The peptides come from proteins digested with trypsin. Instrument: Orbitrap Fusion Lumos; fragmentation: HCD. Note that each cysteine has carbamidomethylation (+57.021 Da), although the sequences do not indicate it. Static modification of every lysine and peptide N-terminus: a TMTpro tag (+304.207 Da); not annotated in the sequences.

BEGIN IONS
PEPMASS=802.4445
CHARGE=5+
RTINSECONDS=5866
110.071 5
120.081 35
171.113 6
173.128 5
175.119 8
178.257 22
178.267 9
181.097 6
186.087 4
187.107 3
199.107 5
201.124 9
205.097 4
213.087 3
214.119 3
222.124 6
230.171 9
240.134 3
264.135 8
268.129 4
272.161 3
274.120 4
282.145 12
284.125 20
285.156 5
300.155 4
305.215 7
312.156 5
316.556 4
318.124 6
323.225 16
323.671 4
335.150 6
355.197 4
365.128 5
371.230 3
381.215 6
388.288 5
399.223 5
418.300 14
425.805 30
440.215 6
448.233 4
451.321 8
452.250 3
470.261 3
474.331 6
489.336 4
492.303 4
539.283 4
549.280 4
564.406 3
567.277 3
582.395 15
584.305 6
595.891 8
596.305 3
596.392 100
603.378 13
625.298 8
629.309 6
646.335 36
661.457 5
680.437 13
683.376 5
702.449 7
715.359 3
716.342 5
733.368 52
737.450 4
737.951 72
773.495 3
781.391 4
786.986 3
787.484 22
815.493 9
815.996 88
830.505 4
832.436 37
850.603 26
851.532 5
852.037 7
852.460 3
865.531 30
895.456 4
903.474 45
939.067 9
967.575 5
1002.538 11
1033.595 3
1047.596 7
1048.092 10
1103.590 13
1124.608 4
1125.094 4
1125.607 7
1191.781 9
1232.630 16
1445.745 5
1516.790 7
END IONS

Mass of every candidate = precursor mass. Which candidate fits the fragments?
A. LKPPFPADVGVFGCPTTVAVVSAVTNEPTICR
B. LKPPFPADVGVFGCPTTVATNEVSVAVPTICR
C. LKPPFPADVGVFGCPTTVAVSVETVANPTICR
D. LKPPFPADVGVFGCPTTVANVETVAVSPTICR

Choice D, LKPPFPADVGVFGCPTTVANVETVAVSPTICR. Number of matched b and y ions: 22 for A, 23 for B, 22 for C and 28 for D.

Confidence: highly likely
What each peak is: b5²⁺ 596.392, b10²⁺ 815.996, b8²⁺ 737.951, y6 733.368, y8 903.474, y7 832.436, y5 646.335, imm(F) 120.081, b2²⁺ 425.805, b11²⁺ 865.531, b2 850.603, b9²⁺ 787.484, PAD internal 284.125, y11 1232.630, b1 418.300, y10 1103.590, b7²⁺ 680.437, PTT-H2O internal 282.145, y9 1002.538, b14²⁺ iso1 1048.092, TV internal 201.124, b5 1191.781, b12²⁺ 939.067, y1 175.119, PPFPAD internal 625.298, y14 1516.790, b14²⁺ 1047.596, intact tag 305.215, y5-NH3 629.309, PADVG internal 440.215, VA internal 171.113, b3²⁺ 474.331, PT-H2O internal 181.097, y2-NH3 318.124, y2 335.150, PTTVAN internal 584.305, TV-CO internal 173.128, VAN internal 285.156, y6-NH3 716.342, b13²⁺ 967.575, FGC internal 365.128, PT internal 199.107, y13 1445.745, PTTV internal 399.223, PADVGV internal 539.283, y5²⁺ 323.671, PTT internal 300.155, y3 448.233, y4 549.280, AN internal 186.087, AVSP internal 355.197, IC internal 274.120, FG internal 205.097, TVA internal 272.161, NV internal 214.119, VS internal 187.107, y6-H2O 715.359, PTTVA internal 470.261, TVAV internal 371.230